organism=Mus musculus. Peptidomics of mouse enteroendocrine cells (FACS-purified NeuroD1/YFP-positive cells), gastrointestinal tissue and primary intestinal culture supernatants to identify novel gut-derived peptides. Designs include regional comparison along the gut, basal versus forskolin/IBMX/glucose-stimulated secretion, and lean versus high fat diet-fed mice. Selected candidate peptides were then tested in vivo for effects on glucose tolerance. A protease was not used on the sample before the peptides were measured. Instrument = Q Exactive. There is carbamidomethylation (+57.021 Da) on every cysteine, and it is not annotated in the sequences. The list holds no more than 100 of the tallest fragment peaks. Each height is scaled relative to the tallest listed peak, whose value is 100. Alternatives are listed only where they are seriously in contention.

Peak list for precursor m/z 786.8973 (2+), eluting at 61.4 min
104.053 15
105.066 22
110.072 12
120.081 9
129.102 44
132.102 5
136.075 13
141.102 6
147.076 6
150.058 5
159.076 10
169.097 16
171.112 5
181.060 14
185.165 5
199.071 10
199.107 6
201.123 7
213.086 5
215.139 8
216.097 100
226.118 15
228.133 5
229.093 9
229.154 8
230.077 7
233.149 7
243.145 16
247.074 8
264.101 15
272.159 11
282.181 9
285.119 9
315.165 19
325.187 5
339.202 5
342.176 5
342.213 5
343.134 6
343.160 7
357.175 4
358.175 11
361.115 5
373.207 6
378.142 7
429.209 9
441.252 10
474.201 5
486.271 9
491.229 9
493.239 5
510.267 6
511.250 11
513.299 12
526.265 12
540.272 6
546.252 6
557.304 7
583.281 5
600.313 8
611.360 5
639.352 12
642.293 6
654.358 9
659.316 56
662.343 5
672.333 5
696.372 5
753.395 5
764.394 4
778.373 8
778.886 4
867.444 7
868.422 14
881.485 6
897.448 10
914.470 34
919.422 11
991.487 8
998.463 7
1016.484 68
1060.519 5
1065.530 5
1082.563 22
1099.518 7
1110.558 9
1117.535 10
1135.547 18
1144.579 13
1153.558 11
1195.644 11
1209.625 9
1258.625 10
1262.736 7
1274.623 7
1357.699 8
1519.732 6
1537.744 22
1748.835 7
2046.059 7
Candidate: SQVNKPPYPALGGNM (99%)
Modifications: none | Mass error: +2.2 ppm | Share of listed intensity explained: 56% | Bond coverage: 10 of 14 | From protein: Plastin-1 (Pls1, Q3V0K9) | Position in protein: 442-456
Assigned peaks: 150.058 (y1+), 264.101 (y2+), 378.142 (y4+), 491.229 (y5+), 659.316 (y7+), 919.422 (y9+), 1016.484 (y10+), 1144.579 (y11+), 1258.625 (y12+), 1357.699 (y13+), 216.097 (b2+), 315.165 (b3+), 429.209 (b4+), 557.304 (b5+), 654.358 (b6+), 914.470 (b8+), 1082.563 (b10+), 1195.644 (b11+), 247.074 (y2-NH3+), 361.115 (y4-NH3+), 474.201 (y5-NH3+), 642.293 (y7-NH3+), 199.071 (b2-NH3+), 540.272 (b5-NH3+), 897.448 (b8-NH3+), 1065.530 (b10-NH3+), 778.373 (precursor-NH3++), 141.102 (int. PA-CO), 169.097 (int. PA), 171.112 (int. LG), 228.133 (int. QV), 229.093 (int. GGN), 243.145 (int. NK), 282.181 (int. PAL), 339.202 (int. PALG), 342.176 (int. QVN), 342.213 (int. VNK), 358.175 (int. PPY), 486.271 (int. KPPY), 510.267 (int. PALGGN), 526.265 (int. PPYPA), 639.352 (int. PPYPAL), 104.053 (immonium M), 136.075 (immonium Y)